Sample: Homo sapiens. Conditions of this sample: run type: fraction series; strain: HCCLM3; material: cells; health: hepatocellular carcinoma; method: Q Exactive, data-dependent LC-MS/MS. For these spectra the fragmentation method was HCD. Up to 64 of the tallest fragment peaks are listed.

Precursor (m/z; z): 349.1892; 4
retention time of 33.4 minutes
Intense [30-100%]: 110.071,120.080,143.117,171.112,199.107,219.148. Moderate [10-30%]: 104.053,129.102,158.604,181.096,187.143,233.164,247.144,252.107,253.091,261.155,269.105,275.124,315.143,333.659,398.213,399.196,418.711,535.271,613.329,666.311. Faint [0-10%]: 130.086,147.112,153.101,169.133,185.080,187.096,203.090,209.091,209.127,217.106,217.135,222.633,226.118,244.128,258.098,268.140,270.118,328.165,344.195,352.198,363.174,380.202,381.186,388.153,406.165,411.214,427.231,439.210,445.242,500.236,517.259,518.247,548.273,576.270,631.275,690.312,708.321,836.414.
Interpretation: VFPTLGIMHHNK (99%)
Molecular formula: C64H100N18O15S | Monoisotopic mass: 1392.7336 Da | Precursor mass error: -4.2 ppm | Bonds covered: 9 of 11 | Protein: Elongation factor 1-gamma (EEF1G, P26641) | Measured neutral mass: 1392.728 Da | Residues whose order the peaks leave open: V1-F2, G6-I7
Peaks accounted for:
104.053 Imm-M
110.071 Imm-H
120.080 Imm-F
129.102 y1-H2O
130.086 y1-NH3
143.117 LG-CO internal
147.112 y1
171.112 LG internal
181.096 PT-H2O internal
199.107 PT internal
219.148 a2
244.128 y2-NH3
247.144 b2
252.107 HN internal
261.155 y2
268.140 y4^2
269.105 MH internal
275.124 HH internal
333.659 y5^2
344.195 b3
380.202 y3-H2O
381.186 y3-NH3
398.213 y3
406.165 MHH internal
418.711 y7^2
427.231 b4-H2O
439.210 GIMH internal
445.242 b4
517.259 y9-NH3^2
518.247 y4-NH3
535.271 y4
666.311 y5
836.414 y7